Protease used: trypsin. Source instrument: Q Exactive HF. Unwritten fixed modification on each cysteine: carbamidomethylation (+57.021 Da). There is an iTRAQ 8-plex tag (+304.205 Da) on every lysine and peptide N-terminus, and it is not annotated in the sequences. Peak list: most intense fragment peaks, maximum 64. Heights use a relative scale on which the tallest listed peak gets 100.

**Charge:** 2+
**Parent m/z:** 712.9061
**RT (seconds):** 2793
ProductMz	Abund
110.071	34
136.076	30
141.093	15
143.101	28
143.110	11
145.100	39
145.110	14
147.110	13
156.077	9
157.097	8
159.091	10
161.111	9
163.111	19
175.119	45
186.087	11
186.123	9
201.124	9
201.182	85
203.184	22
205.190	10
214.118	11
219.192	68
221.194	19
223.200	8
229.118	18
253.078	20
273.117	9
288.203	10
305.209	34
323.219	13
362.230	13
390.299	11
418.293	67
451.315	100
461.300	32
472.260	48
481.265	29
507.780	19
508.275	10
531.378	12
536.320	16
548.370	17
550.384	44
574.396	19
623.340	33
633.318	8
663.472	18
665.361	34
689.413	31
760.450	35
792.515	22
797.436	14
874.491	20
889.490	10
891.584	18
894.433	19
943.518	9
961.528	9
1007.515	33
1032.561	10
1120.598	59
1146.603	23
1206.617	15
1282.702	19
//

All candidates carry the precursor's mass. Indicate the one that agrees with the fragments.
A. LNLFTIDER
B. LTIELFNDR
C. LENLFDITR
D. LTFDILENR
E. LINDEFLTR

E, LINDEFLTR. Count of matched b and y ions: 4 for A, 3 for B, 3 for C, 3 for D and 9 for E.

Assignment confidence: almost certain
Assignments: 175.12 = y1+ | 390.30 = a1+ | 418.29 = b1+ | 531.38 = b2+ | 536.32 = y4+ | 665.36 = y5+ | 760.45 = b4+ | 889.49 = b5+ | 894.43 = y7+ | 1007.52 = y8+